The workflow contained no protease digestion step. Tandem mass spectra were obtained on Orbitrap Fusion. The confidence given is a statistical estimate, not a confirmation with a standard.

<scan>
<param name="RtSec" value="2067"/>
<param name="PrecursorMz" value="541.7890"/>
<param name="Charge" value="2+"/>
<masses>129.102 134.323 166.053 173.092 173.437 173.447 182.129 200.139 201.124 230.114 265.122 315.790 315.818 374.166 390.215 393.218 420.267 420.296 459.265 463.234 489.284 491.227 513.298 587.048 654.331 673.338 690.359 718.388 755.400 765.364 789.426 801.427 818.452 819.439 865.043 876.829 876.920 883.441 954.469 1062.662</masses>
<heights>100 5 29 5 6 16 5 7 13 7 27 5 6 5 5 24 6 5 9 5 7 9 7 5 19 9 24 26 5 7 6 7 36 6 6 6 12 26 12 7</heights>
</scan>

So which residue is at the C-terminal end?
Methionine [M].

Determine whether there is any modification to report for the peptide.
Yes. Modification(s): oxidation on M9.

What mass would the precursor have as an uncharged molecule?
Evaluating 2 × (m/z − 1.00728) gives 1081.563 Da.

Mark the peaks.
166.053: y1 | 173.092: int AT | 182.129: b2-18 | 200.139: b2 | 201.124: y2-64 | 230.114: int TQ | 265.122: y2 | 390.215: int NFK | 393.218: y3 | 459.265: b8^2 | 489.284: int NFKV | 491.227: int TQNF | 654.331: y5 | 673.338: b6-17 | 690.359: b6 | 718.388: y6-64 | 765.364: y6-17 | 801.427: b7-17 | 818.452: b7 | 819.439: y7-64 | 883.441: y7 | 954.469: y8

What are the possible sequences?
KATQNFKVM[+15.9949]
Match confidence: secure
Next best: none found

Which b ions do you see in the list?
b2, b6, b7 and b8.